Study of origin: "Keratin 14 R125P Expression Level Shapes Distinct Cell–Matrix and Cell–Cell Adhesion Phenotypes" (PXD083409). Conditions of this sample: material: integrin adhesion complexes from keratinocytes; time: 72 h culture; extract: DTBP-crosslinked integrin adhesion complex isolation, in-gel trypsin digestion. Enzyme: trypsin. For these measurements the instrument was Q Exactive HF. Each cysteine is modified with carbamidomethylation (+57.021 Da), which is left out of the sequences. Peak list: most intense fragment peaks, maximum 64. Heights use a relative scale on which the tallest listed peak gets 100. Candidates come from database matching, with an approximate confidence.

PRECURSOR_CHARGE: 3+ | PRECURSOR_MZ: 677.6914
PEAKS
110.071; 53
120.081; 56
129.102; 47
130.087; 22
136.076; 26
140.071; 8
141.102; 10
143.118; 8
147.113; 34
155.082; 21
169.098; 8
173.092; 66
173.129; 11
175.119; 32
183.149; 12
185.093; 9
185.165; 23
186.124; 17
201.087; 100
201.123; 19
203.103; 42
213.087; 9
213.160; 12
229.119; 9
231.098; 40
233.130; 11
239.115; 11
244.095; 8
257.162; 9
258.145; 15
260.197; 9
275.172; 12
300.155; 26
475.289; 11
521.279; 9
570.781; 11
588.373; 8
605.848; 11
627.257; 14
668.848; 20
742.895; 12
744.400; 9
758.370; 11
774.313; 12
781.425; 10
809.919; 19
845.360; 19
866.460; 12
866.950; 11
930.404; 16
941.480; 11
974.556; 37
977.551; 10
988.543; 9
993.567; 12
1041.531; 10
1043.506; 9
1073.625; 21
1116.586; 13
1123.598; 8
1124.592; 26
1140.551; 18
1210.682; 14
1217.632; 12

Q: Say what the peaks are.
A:
147.11	y1 +K
275.17	y2 +Q
475.29	y4 +SL
588.37	y5 +L
974.56	y9
1073.63	y10 +V
1210.68	y11 +H
605.85	y11^2
744.40	y13^2 +NY
809.92	y14^2 +M
866.46	y15^2 +I
201.09	b2 +AE
300.16	b3 +V
129.10	y1-H2O
130.09	y1-NH3
257.16	y2-H2O
258.15	y2-NH3
173.09	a2
173.13	internal TV-CO
185.17	internal VI-CO
201.12	internal TV
203.10	internal ET-CO
213.09	internal ET-H2O
213.16	internal VI
229.12	internal EV
231.10	internal ET
110.07	immonium H
136.08	immonium Y

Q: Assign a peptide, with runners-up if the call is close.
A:
  AEVIMNYHVGETVLSLQK, probability 99%

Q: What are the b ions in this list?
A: b2 and b3.